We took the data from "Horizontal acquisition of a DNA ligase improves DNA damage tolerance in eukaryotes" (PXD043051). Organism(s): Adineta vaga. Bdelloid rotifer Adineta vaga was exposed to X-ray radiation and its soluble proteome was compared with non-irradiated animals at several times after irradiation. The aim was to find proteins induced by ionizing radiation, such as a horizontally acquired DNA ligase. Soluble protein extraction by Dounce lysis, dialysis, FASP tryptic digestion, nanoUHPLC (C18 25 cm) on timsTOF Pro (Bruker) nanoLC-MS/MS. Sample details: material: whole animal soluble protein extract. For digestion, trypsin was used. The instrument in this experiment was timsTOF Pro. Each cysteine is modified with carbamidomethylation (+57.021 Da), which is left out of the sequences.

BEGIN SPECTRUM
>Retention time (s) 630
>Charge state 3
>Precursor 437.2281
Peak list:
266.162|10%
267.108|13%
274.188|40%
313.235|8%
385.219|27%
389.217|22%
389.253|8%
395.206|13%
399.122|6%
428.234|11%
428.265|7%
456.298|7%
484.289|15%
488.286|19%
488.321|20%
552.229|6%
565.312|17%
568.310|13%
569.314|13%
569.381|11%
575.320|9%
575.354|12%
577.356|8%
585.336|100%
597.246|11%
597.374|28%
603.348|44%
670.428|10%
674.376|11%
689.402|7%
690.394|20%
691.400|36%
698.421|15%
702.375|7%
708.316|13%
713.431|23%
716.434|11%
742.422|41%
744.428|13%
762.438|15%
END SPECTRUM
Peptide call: CGIEHKPVDVR
Est. probability: 99%
Alternatives: none found
Chemical formula: C55H92N18O17S
Calculated mass: 1308.6609 Da
Mass error: +1.2 ppm
Explained intensity: 36%
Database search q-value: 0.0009
Annotation: 585.336 -> y5, 274.188 -> y2, 713.431 -> y6, 389.217 -> y3, 488.286 -> y4, 708.316 -> b6-NH3, 568.310 -> y5-NH3, 395.206 -> internal-EHK, 597.246 -> b5, 575.320 -> y10(2+)